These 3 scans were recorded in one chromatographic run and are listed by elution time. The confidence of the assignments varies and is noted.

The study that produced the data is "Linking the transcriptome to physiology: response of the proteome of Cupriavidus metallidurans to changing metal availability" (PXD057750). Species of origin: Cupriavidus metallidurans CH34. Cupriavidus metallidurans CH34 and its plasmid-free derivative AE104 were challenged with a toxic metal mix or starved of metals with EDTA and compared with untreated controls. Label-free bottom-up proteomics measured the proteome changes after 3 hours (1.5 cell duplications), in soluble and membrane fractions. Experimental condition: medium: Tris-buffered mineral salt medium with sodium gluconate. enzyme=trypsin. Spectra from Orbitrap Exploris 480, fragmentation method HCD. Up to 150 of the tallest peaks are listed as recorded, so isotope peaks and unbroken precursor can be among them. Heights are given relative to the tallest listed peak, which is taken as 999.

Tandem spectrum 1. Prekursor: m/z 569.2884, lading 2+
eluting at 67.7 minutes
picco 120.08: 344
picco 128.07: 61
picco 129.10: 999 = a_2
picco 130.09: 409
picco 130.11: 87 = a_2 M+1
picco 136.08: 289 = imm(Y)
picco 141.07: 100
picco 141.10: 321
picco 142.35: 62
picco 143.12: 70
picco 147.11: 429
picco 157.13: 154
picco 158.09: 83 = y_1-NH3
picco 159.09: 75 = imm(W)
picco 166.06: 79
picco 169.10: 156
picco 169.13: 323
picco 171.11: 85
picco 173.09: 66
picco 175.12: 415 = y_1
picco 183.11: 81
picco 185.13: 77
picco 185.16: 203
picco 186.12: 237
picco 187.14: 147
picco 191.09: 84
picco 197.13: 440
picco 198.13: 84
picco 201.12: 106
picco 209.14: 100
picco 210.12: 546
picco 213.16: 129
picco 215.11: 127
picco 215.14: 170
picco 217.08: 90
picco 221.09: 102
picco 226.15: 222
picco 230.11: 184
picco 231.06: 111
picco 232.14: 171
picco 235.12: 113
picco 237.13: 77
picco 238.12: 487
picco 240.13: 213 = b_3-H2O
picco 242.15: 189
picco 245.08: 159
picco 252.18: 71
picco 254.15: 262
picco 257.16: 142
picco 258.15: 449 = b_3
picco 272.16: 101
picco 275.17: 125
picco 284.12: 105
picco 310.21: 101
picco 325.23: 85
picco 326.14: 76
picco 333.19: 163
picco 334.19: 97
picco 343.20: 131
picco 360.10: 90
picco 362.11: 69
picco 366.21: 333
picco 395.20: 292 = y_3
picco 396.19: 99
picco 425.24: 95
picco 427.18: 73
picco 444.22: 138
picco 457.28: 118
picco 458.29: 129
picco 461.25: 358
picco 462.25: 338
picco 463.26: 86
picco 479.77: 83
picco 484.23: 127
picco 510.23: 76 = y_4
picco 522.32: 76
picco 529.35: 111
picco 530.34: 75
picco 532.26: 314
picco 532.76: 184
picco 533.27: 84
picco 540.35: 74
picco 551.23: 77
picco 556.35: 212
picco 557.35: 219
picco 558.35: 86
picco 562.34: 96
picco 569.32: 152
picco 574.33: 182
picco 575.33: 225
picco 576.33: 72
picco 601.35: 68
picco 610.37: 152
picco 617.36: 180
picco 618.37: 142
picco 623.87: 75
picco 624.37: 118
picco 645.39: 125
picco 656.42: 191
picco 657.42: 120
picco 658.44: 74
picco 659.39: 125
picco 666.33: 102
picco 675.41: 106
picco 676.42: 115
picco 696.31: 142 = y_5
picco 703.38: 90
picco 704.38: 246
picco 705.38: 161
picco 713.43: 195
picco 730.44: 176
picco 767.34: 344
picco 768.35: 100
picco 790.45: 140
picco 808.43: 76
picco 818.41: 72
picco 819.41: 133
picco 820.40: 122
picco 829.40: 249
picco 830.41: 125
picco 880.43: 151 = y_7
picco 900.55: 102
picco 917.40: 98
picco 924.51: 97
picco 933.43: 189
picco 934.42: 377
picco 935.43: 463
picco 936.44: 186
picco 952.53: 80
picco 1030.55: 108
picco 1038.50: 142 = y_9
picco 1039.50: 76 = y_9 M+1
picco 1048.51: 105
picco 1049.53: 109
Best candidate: VGTLAWN[Deamidated]GYR - moderate, 75%
Precursor neutral mass: 1136.562 Da

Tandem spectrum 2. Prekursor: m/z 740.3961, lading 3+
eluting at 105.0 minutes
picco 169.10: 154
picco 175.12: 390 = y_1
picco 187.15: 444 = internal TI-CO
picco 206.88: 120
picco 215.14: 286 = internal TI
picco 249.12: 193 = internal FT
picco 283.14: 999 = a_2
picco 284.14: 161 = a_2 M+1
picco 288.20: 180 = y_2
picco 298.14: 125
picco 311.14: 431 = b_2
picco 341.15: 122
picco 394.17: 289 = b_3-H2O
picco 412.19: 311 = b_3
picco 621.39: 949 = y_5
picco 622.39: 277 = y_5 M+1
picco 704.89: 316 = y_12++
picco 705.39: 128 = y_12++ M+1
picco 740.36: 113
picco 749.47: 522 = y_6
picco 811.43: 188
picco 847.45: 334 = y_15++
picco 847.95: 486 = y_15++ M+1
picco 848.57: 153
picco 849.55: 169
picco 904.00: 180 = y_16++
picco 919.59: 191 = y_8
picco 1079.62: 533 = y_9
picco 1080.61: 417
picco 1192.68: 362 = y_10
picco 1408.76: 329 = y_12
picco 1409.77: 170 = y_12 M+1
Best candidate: YFTIGEVSELC[Carbamidomethyl]AVKPHVLR at M+1 - very strong, 99%
Mods: carbamidomethylation on C11
Matched intensity: 84%
Precursor neutral mass: 2218.166 Da (M+1 peak)

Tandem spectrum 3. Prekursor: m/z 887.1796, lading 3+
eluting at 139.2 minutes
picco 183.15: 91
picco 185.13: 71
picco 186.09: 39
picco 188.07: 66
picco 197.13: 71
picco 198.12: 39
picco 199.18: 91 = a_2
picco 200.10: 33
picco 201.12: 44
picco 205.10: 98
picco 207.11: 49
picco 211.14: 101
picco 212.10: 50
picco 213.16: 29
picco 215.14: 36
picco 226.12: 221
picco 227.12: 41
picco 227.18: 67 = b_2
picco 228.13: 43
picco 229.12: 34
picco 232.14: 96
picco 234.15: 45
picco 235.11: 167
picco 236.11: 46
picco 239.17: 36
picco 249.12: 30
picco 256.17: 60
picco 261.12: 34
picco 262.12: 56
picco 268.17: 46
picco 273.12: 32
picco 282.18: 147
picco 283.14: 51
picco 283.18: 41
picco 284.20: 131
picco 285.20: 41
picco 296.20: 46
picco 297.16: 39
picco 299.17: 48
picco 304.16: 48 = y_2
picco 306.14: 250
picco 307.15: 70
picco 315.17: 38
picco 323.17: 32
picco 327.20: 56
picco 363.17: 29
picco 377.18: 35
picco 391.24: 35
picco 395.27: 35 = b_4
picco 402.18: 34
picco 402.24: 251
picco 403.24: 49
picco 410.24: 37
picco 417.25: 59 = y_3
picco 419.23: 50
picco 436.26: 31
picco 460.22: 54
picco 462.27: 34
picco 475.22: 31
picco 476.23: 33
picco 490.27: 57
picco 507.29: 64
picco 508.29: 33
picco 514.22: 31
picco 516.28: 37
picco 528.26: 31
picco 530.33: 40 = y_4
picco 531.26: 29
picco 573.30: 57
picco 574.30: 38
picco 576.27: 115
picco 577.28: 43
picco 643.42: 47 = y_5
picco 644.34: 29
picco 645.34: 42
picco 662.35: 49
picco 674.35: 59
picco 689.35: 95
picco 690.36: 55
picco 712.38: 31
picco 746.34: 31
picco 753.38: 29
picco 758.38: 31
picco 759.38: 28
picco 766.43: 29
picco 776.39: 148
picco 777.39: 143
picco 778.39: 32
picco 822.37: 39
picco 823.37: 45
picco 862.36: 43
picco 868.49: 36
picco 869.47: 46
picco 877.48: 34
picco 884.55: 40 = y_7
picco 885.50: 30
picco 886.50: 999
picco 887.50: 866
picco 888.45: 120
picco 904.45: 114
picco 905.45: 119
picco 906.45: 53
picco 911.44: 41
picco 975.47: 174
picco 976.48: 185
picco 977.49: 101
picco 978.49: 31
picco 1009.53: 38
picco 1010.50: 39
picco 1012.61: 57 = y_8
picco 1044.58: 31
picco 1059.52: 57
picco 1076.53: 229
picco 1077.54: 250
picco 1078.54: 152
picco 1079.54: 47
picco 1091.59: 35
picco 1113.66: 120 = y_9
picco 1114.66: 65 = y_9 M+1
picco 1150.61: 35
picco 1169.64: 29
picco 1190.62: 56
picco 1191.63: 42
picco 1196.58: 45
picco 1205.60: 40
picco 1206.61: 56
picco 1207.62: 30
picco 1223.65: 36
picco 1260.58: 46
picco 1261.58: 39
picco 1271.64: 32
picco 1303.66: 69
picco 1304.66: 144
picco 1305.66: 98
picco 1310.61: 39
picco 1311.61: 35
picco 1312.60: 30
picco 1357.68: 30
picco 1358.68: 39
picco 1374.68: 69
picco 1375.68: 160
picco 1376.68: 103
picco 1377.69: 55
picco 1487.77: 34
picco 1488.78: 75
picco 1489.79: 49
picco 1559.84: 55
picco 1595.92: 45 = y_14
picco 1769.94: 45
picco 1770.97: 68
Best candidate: LIAPVVAPSSGAPGQTVTQQLLLIER at M+1 - strong, 90%
Mods: none
Matched intensity: 6%
Precursor neutral mass: 2658.517 Da (M+1 peak)